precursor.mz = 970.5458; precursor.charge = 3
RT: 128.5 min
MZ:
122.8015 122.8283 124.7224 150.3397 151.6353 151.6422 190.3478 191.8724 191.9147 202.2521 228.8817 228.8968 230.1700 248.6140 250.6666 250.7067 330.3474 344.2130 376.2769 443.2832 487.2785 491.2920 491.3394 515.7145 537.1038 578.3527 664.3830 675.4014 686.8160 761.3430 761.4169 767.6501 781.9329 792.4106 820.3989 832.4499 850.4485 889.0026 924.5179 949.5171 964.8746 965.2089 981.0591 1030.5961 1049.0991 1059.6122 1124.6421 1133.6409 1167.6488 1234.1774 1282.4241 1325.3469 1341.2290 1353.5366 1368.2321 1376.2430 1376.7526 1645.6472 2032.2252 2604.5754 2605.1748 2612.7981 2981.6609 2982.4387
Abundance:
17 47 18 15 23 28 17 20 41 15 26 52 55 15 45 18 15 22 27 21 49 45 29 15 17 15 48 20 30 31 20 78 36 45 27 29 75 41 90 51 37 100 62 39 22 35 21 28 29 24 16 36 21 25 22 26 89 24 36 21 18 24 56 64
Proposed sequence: (tmt)-NVSFDLNK(tmt)GETLAIVGESGSGK(tmt) [99%]
Modified residues: a TMT 6/10/11-plex tag on the N-terminus, a TMT 6/10/11-plex tag on K8 and a TMT 6/10/11-plex tag on K22
Chemical formula: C119[13C]12H216N29[15N]3O41
Theoretical neutral mass: 2908.6114 Da
Intensity explained: 39%
Bond coverage: 11 of 21
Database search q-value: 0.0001
Measured neutral mass: 2908.616 Da
Identified fragments: cleaved tag at 230.1700; b1 at 344.2130; y1 at 376.2769; b2 at 443.2832; y5 at 664.3830; b10++ at 781.9329; b5 at 792.4106; b11++ at 832.4499; y7 at 850.4485; b12++ at 889.0026; b13++ at 924.5179; y8 at 949.5171; precursor-NH3+++ at 964.8746; precursor-NH3+++ isotope at 965.2089; b14++ at 981.0591; b15++ at 1030.5961; y17++ at 1059.6122; y10 at 1133.6409; y20++ at 1234.1774

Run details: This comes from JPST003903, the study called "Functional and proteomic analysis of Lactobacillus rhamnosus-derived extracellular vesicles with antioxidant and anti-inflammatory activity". The sample originates from Lacticaseibacillus rhamnosus. Recorded for this sample: strain: BS-Pro-8 (KCTC 15876BP); material: bacterial vesicles (extracellular vesicles and cell-derived vesicles, pooled); method: TMT 6-plex, nano-LC C18, Orbitrap Exploris 480; tmt channels: extracellular vesicles and cell-derived vesicles. The protein sample was treated with trypsin for digestion. The technique used to fragment the peptides was HCD.